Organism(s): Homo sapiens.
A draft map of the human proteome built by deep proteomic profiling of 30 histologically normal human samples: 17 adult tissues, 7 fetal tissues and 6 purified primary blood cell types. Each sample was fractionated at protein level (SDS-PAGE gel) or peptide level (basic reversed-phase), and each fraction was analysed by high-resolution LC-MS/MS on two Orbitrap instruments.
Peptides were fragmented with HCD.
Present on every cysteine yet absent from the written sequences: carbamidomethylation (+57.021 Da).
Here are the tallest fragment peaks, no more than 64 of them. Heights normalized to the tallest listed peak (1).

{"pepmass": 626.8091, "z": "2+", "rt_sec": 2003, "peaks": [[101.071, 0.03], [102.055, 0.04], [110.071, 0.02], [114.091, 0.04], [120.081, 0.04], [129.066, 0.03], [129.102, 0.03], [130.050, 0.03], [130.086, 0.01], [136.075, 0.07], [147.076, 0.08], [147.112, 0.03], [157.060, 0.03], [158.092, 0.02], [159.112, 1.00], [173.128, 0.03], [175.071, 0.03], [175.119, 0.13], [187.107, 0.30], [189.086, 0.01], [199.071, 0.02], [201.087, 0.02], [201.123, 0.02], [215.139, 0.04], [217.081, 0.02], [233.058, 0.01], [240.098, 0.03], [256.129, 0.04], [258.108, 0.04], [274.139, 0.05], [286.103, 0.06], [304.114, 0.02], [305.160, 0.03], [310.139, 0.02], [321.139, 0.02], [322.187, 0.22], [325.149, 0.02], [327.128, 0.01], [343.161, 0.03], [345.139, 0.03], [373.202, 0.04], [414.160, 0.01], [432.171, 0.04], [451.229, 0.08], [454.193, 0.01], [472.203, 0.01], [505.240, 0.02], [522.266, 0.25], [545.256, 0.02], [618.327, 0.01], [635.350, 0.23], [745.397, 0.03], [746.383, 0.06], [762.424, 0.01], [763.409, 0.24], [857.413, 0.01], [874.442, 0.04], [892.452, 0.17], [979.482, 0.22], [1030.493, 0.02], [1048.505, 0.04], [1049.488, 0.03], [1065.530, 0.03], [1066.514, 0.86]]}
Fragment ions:
- y1, 175.119
- y2, 322.187
- y3, 451.229
- y4, 522.266
- y5, 635.350
- y6, 763.409
- y7, 892.452
- y8, 979.482
- y9, 1066.514
- b2, 187.107
- b3, 274.139
- y1-NH3, 158.092
- y2-NH3, 305.160
- y4-NH3, 505.240
- y5-NH3, 618.327
- y6-NH3, 746.383
- y7-H2O, 874.442
- y9-H2O, 1048.505
- y9-NH3, 1049.488
- b3-H2O, 256.129
- b4-H2O, 343.161
- b5-H2O, 472.203
- a2, 159.112
- internal SS-CO, 147.076
- internal SS-H2O, 157.060
- internal SS, 175.071
- internal SE-CO, 189.086
- internal SE-H2O, 199.071
- internal AQ[Deamidated], 201.087
- internal SE, 217.081
- internal EQ-H2O, 240.098
- internal EQ, 258.108
- internal SSE-H2O, 286.103
- internal SSE, 304.114
- internal SEQ-H2O, 327.128
- internal SEQ, 345.139
- internal SSEQ, 432.171
- imm. Q, 101.071
- imm. E, 102.055
- imm. F, 120.081
Peptide call: SVSSEQLAQ[Deamidated]FR
Match probability: 99%
Competing matches: none found
Mods: deamidation on Q9; Elemental formula: C53H85N15O20; Theoretical neutral mass: 1251.6095 Da; Protein: Carbonic anhydrase 1 (CA1, P00915); Observed mass: 1251.604 Da